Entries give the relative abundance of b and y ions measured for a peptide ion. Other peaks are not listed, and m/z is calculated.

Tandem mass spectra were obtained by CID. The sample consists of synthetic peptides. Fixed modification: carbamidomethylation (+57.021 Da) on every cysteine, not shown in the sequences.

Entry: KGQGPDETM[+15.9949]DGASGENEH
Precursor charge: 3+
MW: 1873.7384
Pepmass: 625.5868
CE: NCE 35
peak_mz	rel_int	assignment
314.1823	0.03	b3
336.6328	0.08	y6^2
371.2037	0.03	b4
372.1514	0.03	y7^2
399.1623	0.08	y3
400.6621	0.03	y8^2
407.1905	0.02	b8^2
458.1756	0.04	y9^2
480.7082	0.12	b9^2
528.2049	0.10	y4
531.6933	0.08	y10^2
538.2217	0.28	b10^2
566.7324	0.16	b11^2
582.2171	0.10	y11^2
583.2834	0.06	b6
585.2263	0.72	y5
602.2510	0.60	b12^2
645.7670	0.28	b13^2
646.7384	0.20	y12^2
672.2584	1.00	y6
674.2777	0.07	b14^2
712.3260	0.11	b7
738.7990	0.10	b15^2
743.2955	0.19	y7
752.7783	0.03	y14^2
781.2890	0.07	y15^2
795.8205	0.04	b16^2
800.3170	0.17	y8
813.3737	0.11	b8
845.3183	0.02	y16^2
860.3417	0.06	b17^2
873.8290	0.04	y17^2
915.3439	0.20	y9
960.4091	0.07	b9
1062.3793	0.01	y10
1075.4360	0.14	b10
1132.4575	0.02	b11
1203.4946	0.03	b12
END

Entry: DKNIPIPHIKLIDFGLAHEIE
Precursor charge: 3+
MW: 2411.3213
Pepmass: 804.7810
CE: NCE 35
peak_mz	rel_int	assignment
244.1292	0.02	b2
261.1445	0.01	y2
341.2001	0.02	b6^2
356.1872	0.02	y6^2
358.1721	0.03	b3
384.6980	0.02	y7^2
458.2322	0.01	y8^2
471.2562	0.11	b4
515.7457	0.02	y9^2
527.2460	0.04	y4
568.3090	0.01	b5
572.2877	0.02	y10^2
578.8455	0.03	b10^2
598.2831	0.03	y5
635.3875	0.04	b11^2
681.3930	0.05	b6
691.9296	0.10	b12^2
692.8772	0.08	y12^2
711.3672	0.03	y6
749.4431	0.31	b13^2
768.3887	0.11	y7
778.4457	0.03	b7
817.9487	0.04	y14^2
822.9772	0.04	b14^2
851.4880	0.03	b15^2
866.4750	0.24	y15^2
908.0300	0.05	b16^2
915.5047	0.21	b8
923.0171	0.02	y16^2
943.5486	0.06	b17^2
971.5435	1.00	y17^2
1012.0780	0.13	b18^2
1028.0854	0.14	y18^2
1028.5887	0.14	b9
1030.4840	0.10	y9
1076.5994	0.10	b19^2
1085.1069	0.33	y19^2
1133.1414	0.07	b20^2
1143.5681	0.04	y10
1256.6521	0.04	y11
1384.7471	0.02	y12
END

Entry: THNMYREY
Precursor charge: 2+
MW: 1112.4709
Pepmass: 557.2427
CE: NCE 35
peak_mz	rel_int	assignment
182.0812	0.02	y1
239.1139	0.44	b2
353.1568	0.10	b3
402.1845	0.03	b6^2
466.7058	0.52	b7^2
467.2249	0.17	y3
484.1973	0.06	b4
506.7189	0.36	y7^2
630.2882	0.16	y4
647.2606	0.03	b5
761.3287	0.25	y5
803.3617	0.05	b6
875.3716	1.00	y6
932.4043	0.02	b7
END

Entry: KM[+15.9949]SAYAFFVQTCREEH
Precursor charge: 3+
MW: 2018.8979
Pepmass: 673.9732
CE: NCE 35
peak_mz	rel_int	assignment
276.1376	0.02	b2
285.1194	0.05	y2
365.6505	0.01	y5^2
408.1915	0.02	b7^2
414.1619	0.02	y3
416.1743	0.05	y6^2
480.2036	0.04	y7^2
481.7257	0.04	b8^2
529.7378	0.06	y8^2
570.2631	0.04	y4
595.2892	0.02	b10^2
597.2701	0.03	b5
603.2720	0.08	y9^2
645.8130	0.03	b11^2
668.3073	0.04	b6
676.8062	0.01	y10^2
712.3248	0.09	y11^2
730.2937	0.09	y5
793.8564	0.12	y12^2
803.8789	0.06	b13^2
815.3756	0.14	b7
829.3750	0.08	y13^2
831.3414	0.22	y6
868.4001	0.27	b14^2
872.8911	0.60	y14^2
932.9214	0.66	b15^2
946.4088	1.00	y15^2
959.4000	0.20	y7
962.4440	0.16	b8
1058.4684	0.07	y8
1061.5125	0.07	b9
1189.5710	0.01	b10
1205.5367	0.03	y9
1352.6052	0.01	y10
END

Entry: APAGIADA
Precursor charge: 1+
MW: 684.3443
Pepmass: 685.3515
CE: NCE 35
peak_mz	rel_int	assignment
240.1343	0.03	b3
276.1190	0.03	y3
297.1557	0.10	b4
389.2031	0.02	y4
410.2398	0.70	b5
446.2245	0.07	y5
481.2769	0.61	b6
517.2617	0.07	y6
596.3038	1.00	b7
614.3144	0.16	y7
END

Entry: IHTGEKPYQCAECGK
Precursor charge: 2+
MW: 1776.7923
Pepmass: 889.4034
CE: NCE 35
peak_mz	rel_int	assignment
251.1503	0.03	b2
352.1979	0.08	b3
364.1649	0.13	y3
409.2194	0.01	b4
493.2075	0.05	y4
527.7695	0.02	b9^2
538.2620	0.19	b5
564.2446	0.06	y5
620.7761	0.05	y10^2
666.3569	0.22	b6
707.8246	0.06	b12^2
713.8081	0.05	y12^2
724.2753	0.16	y6
763.4097	0.02	b7
764.3320	0.77	y13^2
787.8400	0.09	b13^2
816.3507	0.19	b14^2
832.8614	0.34	y14^2
852.3339	0.07	y7
926.4730	0.08	b8
1015.3972	0.04	y8
1054.5316	0.13	b9
1112.4500	1.00	y9
1214.5623	0.08	b10
1240.5449	0.23	y10
1285.5994	0.07	b11
1369.5875	0.04	y11
1414.6420	0.15	b12
1426.6090	0.18	y12
1527.6566	0.25	y13
1574.6726	0.03	b13
END